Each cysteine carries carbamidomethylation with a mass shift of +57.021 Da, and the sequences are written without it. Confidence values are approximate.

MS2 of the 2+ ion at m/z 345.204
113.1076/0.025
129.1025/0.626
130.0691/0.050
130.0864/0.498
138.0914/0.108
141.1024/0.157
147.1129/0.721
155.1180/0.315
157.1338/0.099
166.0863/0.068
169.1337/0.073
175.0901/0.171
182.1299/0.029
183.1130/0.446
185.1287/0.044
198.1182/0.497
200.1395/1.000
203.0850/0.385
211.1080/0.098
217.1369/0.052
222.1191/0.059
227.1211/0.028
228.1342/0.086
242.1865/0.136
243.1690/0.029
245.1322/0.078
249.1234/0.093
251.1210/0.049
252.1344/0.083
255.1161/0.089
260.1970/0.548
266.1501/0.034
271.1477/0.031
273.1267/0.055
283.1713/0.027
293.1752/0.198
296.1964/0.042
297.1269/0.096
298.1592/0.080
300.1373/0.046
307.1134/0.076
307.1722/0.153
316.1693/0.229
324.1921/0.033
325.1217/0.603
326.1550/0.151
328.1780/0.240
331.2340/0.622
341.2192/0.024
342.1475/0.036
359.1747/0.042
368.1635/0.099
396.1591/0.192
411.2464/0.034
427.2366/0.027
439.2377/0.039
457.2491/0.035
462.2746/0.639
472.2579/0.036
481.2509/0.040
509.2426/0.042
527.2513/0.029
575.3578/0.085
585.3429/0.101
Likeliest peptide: NLMALK - likely, 80%; alternatively NLMAIK - unlikely, 15%
Observed mass: 688.393 Da
Peak identities under the best match: 147.11 y1, 260.20 y2, 331.23 y3, 462.27 y4, 575.36 y5, 228.13 b2, 359.17 b3, 129.10 y1-18, 130.09 y1-17, 242.19 y2-18, 243.17 y2-17, 211.11 b2-17, 342.15 b3-17, 200.14 a2, 157.13 AL-28 internal, 175.09 MA-28 internal, 185.13 AL internal, 203.09 MA internal, 217.14 LM-28 internal, 245.13 LM internal, 316.17 LMA internal

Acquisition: Organism: Homo sapiens. Fragmentation: HCD.